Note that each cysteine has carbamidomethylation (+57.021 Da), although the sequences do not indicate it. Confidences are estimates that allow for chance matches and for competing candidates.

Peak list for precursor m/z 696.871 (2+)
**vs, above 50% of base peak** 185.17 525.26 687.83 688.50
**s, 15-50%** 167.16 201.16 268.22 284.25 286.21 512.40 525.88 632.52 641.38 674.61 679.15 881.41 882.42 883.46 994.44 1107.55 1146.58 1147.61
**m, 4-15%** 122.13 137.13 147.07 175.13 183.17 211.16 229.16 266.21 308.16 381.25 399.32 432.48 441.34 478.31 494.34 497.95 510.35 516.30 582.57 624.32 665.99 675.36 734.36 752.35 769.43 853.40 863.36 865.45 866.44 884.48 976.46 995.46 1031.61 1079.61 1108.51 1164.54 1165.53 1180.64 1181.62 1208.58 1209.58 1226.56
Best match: EVDR[Label:13C(6)15N(4)]NQELLTR[Label:13C(6)15N(4)] 99%
Calculated monoisotopic mass: 1391.7272 Da | Bond coverage: 10 of 10 | From protein: Mitotic spindle assembly checkpoint protein MAD1 (MAD1L1, Q9Y6D9) | Residues: 99-109 | Protein's organism: Homo sapiens | Measured neutral mass: 1391.727 Da | Order taken from the database: none
Fragment matches: 167.16 = y1-H2O; 185.17 = y1; 201.16 = a2; 211.16 = b2-H2O; 229.16 = b2; 268.22 = y2-H2O; 286.21 = y2; 381.25 = y3-H2O; 399.32 = y3; 441.34 = b7^2; 494.34 = y4-H2O; 497.95 = b8^2; 510.35 = b4; 512.40 = y4; 525.26 = y8^2; 632.52 = y10^2; 641.38 = y5; 687.83 = parent-H2O^2; 734.36 = b6-H2O; 752.35 = b6; 769.43 = y6; 853.40 = a7; 863.36 = b7-H2O; 865.45 = y7-H2O; 866.44 = y7-NH3; 881.41 = b7; 882.42 = b7 isotope; 883.46 = y7; 884.48 = y7 isotope; 976.46 = b8-H2O; 994.44 = b8; 995.46 = b8 isotope; 1031.61 = y8-H2O; 1079.61 = a9; 1107.55 = b9; 1108.51 = b9 isotope; 1146.58 = y9-H2O; 1164.54 = y9; 1165.53 = y9 isotope; 1180.64 = a10; 1208.58 = b10; 1209.58 = b10 isotope

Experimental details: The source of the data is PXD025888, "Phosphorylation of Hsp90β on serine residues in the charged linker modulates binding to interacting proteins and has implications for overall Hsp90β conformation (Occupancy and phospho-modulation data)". Organism: Homo sapiens. Instrument of acquisition: Orbitrap Fusion. Expect fragment mass errors of up to 0.5 m/z.